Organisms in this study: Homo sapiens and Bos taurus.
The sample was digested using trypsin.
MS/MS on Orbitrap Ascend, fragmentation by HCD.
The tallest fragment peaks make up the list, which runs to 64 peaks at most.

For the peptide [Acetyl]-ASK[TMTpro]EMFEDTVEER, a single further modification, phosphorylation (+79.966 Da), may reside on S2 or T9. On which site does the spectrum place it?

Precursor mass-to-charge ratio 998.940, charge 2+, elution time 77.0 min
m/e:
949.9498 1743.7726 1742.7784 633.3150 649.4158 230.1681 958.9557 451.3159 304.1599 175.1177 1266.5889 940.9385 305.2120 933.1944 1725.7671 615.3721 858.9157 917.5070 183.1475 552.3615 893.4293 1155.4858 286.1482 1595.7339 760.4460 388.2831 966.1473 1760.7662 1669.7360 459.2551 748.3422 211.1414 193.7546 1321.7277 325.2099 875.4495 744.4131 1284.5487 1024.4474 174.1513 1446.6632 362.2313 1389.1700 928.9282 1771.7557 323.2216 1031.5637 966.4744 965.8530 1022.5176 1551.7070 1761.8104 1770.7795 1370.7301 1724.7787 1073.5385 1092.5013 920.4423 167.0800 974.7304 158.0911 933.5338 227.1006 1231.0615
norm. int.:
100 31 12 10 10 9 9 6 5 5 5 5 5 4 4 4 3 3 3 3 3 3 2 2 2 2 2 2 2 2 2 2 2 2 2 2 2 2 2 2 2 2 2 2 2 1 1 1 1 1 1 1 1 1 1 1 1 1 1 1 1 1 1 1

Fits S2, not T9: y5 at 633.3150, y11^2 at 858.9157 and y9 at 1155.4858. Modification site S2, peptide [Acetyl]-AS[Phospho]K[TMTpro]EMFEDTVEER.

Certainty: very high
Assigned peaks: 175.1177 = y1 +R, 304.1599 = y2 +E, 633.3150 = y5 +TVE, 748.3422 = y6 +D, 1024.4474 = y8 +FE, 1155.4858 = y9 +M, 1284.5487 = y10 +E, 858.9157 = y11^2 +K[TMTpro], 158.0911 = y1-17, 286.1482 = y2-18, 893.4293 = y12-98^2, 615.3721 = b3-98, 744.4131 = b4-98, 875.4495 = b5-98, 1022.5176 = b6-98, 1266.5889 = b8-98, 1595.7339 = b11-98, 1724.7787 = b12-98, 949.9498 = p-98^2, 305.2120 = intact tag